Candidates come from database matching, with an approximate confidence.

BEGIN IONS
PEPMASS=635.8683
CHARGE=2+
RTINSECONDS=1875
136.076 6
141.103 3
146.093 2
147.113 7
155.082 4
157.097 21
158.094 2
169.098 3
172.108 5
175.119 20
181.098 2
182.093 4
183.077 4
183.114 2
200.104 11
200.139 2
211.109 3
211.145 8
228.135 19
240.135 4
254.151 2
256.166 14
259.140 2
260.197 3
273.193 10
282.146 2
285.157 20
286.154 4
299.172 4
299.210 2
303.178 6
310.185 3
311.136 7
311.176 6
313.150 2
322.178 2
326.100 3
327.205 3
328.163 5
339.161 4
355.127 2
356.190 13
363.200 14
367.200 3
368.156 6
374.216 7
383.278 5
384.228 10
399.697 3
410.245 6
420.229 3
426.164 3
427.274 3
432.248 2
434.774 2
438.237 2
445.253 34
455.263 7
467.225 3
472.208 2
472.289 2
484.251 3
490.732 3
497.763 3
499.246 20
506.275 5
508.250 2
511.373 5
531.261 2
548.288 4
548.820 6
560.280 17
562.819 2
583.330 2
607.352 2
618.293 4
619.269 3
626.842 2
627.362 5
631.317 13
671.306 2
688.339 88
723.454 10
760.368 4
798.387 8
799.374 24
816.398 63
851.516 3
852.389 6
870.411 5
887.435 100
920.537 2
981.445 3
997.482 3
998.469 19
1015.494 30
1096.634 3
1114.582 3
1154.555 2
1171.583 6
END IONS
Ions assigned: y1 +K = 147.113, y2 +I = 260.197, y3 +C[Carbamidomethyl] = 420.229, y4 +Q = 548.288, y6 +PD = 760.368, b3 +RII = 383.278, b4 +K = 511.373, b6 +PD = 723.454, b7 +Q = 851.516, b8^2 +C[Carbamidomethyl] = 506.275, b9^2 +I = 562.819, y4-NH3 = 531.261, y9-H2O^2 = 548.820, b8-NH3^2 = 497.763, precursor-NH3^2 = 627.362
Hits:
  RIIKPDQC[Carbamidomethyl]IK, probability 0.90
Modified residues: carbamidomethylation on C8
Chemical formula: C55H99N17O15S
Calculated mass: 1269.7227 Da
Mass error: -0.5 ppm
Matched intensity: 8%
Bonds covered: 6 of 9
Protein: Transferrin (692564, O97158)
Position in protein: 499-508
Order not fixed by the main ion series: R1-I3, P5-D6
Probably co-isolated: VGVQAQGADAAQR, charge 2, m/z 635.83; its peaks: b2 = 157.097, y1 = 175.119, b3 = 256.166, y2 = 303.178, y3 = 374.216, b4 = 384.228, y4 = 445.253, b5 = 455.263, y5 = 560.280, y6 = 631.317, y7 = 688.339, y8 = 816.398, y9 = 887.435, y10 = 1015.494, y12 = 1171.583

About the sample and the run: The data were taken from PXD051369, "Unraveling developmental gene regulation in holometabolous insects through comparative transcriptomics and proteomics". The sample was prepared from Bombyx mori. Sample conditions: material: whole animal; time: pupa, day 3 post-pupation; stage: pupa. Proteins were subjected to digestion with trypsin. Note that the data were acquired on Orbitrap Exploris 480 with HCD fragmentation.